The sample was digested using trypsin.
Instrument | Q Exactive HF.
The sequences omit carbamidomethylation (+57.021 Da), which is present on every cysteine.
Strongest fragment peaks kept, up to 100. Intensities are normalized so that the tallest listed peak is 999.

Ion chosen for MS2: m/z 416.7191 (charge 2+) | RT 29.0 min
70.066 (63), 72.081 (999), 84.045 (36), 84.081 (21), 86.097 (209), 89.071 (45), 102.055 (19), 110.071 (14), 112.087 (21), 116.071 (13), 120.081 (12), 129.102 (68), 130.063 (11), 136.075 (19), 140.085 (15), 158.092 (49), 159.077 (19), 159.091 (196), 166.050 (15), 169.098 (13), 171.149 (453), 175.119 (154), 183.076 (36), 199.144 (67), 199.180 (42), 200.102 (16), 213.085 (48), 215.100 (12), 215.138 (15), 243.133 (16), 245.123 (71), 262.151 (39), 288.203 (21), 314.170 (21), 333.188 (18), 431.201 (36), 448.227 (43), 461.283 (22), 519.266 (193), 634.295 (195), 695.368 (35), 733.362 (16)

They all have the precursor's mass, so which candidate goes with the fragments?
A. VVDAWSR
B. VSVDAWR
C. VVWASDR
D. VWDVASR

Choice A (VVDAWSR).

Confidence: 0.99
Interpreted peaks: 175.119 y1 +R, 262.151 y2 +S, 448.227 y3 +W, 519.266 y4 +A, 634.295 y5 +D, 733.362 y6 +V, 199.144 b2 +VV, 314.170 b3 +D, 158.092 y1-NH3, 245.123 y2-NH3, 431.201 y3-NH3, 171.149 a2, 215.100 int. VD, 72.081 immonium V, 112.087 immonium R-NH3, 159.091 immonium W